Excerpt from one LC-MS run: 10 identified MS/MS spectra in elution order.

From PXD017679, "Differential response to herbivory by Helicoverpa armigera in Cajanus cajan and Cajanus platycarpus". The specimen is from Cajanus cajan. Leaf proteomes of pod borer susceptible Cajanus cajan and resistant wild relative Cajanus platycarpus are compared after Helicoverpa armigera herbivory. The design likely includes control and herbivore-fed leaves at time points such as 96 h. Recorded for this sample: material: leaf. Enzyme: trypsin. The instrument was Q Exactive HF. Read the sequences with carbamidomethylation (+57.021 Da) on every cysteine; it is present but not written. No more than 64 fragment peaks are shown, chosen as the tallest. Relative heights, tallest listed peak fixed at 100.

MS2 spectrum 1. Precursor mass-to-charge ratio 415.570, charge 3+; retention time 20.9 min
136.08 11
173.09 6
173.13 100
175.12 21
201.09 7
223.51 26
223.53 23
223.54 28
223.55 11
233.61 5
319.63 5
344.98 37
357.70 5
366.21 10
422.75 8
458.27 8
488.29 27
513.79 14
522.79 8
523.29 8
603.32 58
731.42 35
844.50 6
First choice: TVEAIKDANKR (confident, 99%)
Peak identities:
ion	m/z
EA-CO internal	173.09
a2	173.13
y1	175.12
EA internal	201.09
y6-NH3++	357.70
y6++	366.21
y7++	422.75
y8++	458.27
y4	488.29
y9-H2O++	513.79
y9++	522.79
y9++ isotope	523.29
y5	603.32
y6	731.42
y7	844.50

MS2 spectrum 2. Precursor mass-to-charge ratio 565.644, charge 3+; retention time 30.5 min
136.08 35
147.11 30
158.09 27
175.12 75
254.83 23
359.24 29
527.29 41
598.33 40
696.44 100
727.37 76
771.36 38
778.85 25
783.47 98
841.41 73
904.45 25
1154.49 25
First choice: QRELAENASGGPPIKK (probable, 90%)
Peak identities:
ion	m/z
y1	147.11
b4	527.29
b5	598.33
y7	696.44
b6	727.37
y8	783.47
b7	841.41

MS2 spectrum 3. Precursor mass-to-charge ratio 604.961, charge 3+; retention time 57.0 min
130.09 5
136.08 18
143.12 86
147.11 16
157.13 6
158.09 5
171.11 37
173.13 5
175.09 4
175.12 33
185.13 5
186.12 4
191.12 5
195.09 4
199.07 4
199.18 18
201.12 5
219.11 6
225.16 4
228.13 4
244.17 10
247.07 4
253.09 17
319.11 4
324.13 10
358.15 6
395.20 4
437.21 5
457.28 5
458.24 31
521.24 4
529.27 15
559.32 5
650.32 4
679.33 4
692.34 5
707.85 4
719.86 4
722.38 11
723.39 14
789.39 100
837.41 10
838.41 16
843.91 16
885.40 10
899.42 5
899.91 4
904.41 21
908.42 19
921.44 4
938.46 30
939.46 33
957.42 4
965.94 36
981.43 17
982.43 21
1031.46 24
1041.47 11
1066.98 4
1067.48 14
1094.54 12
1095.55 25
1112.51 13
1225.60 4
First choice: GLGM[Oxidation]NVIAHDPYAPADR (confident, 99%)
Peak identities:
ion	m/z
Imm-Y	136.08
a2	143.12
IA-CO internal	157.13
y1-NH3	158.09
b2	171.11
y1	175.12
IA internal	185.13
b3	228.13
HD internal	253.09
GM[Oxidation]N internal	319.11
AHD internal	324.13
y7++	395.20
IAHD internal	437.21
y4	458.24
y9++	521.24
y5	529.27
y6	692.34
y13++	719.86
y7	789.39
y8	904.41
y9	1041.47
y10	1112.51
y11	1225.60

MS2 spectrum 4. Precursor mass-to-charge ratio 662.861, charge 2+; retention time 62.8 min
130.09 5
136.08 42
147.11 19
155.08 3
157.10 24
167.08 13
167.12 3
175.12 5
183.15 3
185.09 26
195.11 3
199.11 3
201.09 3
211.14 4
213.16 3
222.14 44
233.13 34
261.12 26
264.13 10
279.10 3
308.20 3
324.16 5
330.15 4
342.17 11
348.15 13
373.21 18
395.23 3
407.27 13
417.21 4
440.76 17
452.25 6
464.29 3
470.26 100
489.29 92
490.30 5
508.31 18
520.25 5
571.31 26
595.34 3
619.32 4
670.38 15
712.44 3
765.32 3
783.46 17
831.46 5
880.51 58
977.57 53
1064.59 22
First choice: YPSPPLVTPPEK (confident, 99%)
Peak identities:
ion	m/z
y1-NH3	130.09
Imm-Y	136.08
y1	147.11
PS-CO internal	157.10
PS-H2O internal	167.08
PP-CO internal	167.12
PL-CO internal	183.15
PS internal	185.09
PP internal	195.11
TP internal	199.11
PL internal	211.14
LV internal	213.16
a2	233.13
b2	261.12
PPL internal	308.20
PPE internal	324.16
b3-H2O	330.15
b3	348.15
y3	373.21
SPPL internal	395.23
PPLV internal	407.27
y8++	440.76
y4-H2O	452.25
y4	470.26
y9++	489.29
PPLVT internal	508.31
y5	571.31
y6	670.38
y7	783.46
y8	880.51
y9	977.57
y10	1064.59

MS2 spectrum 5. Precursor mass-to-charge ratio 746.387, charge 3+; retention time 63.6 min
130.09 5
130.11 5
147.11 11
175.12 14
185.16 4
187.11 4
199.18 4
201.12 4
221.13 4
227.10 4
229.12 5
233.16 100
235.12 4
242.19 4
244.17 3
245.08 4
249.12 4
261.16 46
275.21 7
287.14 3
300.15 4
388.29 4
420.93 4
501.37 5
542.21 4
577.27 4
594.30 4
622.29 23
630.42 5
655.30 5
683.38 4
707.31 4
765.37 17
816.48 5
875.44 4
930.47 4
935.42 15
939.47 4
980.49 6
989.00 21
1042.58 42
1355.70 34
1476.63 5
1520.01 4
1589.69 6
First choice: FIVEAANHPTDPEADEILKK (confident, 99%)
Peak identities:
ion	m/z
y1-NH3	130.09
y1	147.11
VE-CO internal	201.12
PE internal	227.10
VE internal	229.12
a2	233.16
HP internal	235.12
LK internal	242.19
DE internal	245.08
b2	261.16
y2	275.21
VEA internal	300.15
y3	388.29
y4	501.37
PEADE internal	542.21
y5	630.42
PEADEI internal	655.30
y7	816.48
y17-H2O++	930.47
y17++	939.47
y18-NH3++	980.49
y18++	989.00
y9	1042.58
y12	1355.70

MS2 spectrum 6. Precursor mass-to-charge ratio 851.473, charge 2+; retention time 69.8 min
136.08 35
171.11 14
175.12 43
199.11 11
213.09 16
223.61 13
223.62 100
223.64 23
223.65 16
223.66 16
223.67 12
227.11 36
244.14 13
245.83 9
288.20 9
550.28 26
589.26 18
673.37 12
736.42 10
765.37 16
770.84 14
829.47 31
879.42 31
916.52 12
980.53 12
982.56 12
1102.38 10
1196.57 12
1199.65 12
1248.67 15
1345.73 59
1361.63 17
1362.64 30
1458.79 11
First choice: SRLPGGFAAQTIIGTGR (probable, 90%)
Peak identities:
ion	m/z
y1	175.12
b2-NH3	227.11
b2	244.14
y14++	673.37
y9	916.52
b12	1199.65
y13	1248.67
y14	1345.73
y15	1458.79

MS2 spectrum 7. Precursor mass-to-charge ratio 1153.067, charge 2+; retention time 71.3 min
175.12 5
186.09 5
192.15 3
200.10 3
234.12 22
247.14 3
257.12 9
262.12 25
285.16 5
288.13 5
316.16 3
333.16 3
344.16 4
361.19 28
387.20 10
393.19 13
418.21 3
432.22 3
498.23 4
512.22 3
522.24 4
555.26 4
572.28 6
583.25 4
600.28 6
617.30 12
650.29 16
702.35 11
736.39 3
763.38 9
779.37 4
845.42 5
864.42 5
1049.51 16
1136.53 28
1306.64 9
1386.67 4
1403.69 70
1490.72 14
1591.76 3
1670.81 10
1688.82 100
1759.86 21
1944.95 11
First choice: NFVGQAPTSPGISGQTIQESMR (confident, 99%)
Peak identities:
ion	m/z
y1	175.12
GQ internal	186.09
QA internal	200.10
a2	234.12
FV internal	247.14
GQA internal	257.12
b2	262.12
VGQ internal	285.16
b3-NH3	344.16
b3	361.19
y3	393.19
b4	418.21
FVGQ internal	432.22
y4	522.24
b6-NH3	600.28
b6	617.30
y5	650.29
y13++	702.35
y6	763.38
y7	864.42
y9	1049.51
y10	1136.53
y12	1306.64
y13-NH3	1386.67
y13	1403.69
y14	1490.72
y15	1591.76
y16-H2O	1670.81
y16	1688.82
y17	1759.86
y19	1944.95

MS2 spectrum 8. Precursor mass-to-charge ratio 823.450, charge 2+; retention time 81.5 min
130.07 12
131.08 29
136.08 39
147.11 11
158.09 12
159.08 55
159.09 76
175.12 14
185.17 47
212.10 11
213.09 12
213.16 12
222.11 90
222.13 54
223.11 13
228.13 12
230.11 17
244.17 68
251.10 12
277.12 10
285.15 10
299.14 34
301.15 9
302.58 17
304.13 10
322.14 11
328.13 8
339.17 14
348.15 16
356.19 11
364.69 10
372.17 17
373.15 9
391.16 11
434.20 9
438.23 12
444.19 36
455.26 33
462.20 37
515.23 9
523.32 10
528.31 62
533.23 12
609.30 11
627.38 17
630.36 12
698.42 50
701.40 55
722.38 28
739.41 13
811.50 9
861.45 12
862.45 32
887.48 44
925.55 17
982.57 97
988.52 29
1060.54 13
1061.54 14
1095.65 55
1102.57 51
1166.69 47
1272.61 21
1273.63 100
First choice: SAASYALGNIAVGNLPK (confident, 99%)
Peak identities:
ion	m/z
a2	131.08
Imm-Y	136.08
y1	147.11
b2	159.08
b3-H2O	212.10
AVG internal	228.13
b3	230.11
y2	244.17
LGN internal	285.15
b4-H2O	299.14
ASY-H2O internal	304.13
ASY internal	322.14
ALGN internal	356.19
b5-H2O	462.20
y5	528.31
b6-H2O	533.23
y6	627.38
y7	698.42
y8	811.50
y9	925.55
y10	982.57
y11	1095.65
y12	1166.69
b14-NH3	1272.61

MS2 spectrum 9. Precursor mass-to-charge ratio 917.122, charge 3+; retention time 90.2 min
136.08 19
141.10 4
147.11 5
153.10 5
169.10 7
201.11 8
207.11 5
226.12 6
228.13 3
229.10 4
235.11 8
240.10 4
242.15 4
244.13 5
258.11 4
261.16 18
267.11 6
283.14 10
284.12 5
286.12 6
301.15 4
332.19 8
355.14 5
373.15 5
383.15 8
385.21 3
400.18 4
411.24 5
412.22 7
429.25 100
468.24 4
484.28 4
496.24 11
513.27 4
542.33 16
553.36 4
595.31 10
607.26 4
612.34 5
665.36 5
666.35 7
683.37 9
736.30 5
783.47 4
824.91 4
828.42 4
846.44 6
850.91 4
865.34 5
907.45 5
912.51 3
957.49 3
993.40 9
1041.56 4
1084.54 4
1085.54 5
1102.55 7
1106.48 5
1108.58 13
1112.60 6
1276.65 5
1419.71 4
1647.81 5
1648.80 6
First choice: QVGDLVAYAGQPMGSYAEEQILPANK (confident, 99%)
Peak identities:
ion	m/z
Imm-Y	136.08
PA-CO internal	141.10
y1	147.11
PA internal	169.10
PM-CO internal	201.11
AY-CO internal	207.11
QP internal	226.12
b2	228.13
PM internal	229.10
AY internal	235.11
EQ-H2O internal	240.10
QI internal	242.15
y2-NH3	244.13
EQ internal	258.11
y2	261.16
GQP internal	283.14
PMG internal	286.12
y3	332.19
PMGS internal	373.15
b4-NH3	383.15
VGDL internal	385.21
b4	400.18
y4-H2O	411.24
y4-NH3	412.22
y4	429.25
EQIL internal	484.28
b5-NH3	496.24
b5	513.27
y5	542.33
b6-NH3	595.31
PMGSYA internal	607.26
b6	612.34
b7-H2O	665.36
b7-NH3	666.35
b7	683.37
y7	783.47
b8-H2O	828.42
b8	846.44
y8	912.51
y9	1041.56
b11-H2O	1084.54
b11-H2O isotope	1085.54
b11	1102.55
y10	1112.60
y13	1419.71
y15	1647.81

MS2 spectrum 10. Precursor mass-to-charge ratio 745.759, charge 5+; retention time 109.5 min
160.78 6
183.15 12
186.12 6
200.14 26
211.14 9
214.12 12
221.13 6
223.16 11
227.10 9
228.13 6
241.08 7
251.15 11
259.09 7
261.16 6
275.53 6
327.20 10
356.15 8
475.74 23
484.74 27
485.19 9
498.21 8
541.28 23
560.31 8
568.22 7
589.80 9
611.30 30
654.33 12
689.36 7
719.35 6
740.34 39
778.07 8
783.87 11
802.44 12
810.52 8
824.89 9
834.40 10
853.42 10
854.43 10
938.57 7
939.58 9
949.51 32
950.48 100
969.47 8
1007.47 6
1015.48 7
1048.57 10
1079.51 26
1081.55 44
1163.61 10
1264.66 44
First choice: HLLAHGHSDIPEEETFTNVEEFLEPLELCYR (probable, 90%)
Peak identities:
ion	m/z
IP-CO internal	183.15
NV-CO internal	186.12
IP internal	211.14
NV internal	214.12
a2	223.16
PE internal	227.10
EE-H2O internal	241.08
b2	251.15
EE internal	259.09
FL internal	261.16
PEE internal	356.15
y7++	475.74
b9++	484.74
PEEE internal	485.19
y3	498.21
b10++	541.28
b11++	589.80
y4	611.30
b12++	654.33
y5	740.34
b15-H2O++	824.89
y6	853.42
y6 isotope	854.43
y7	950.48
y8	1079.51
b10	1081.55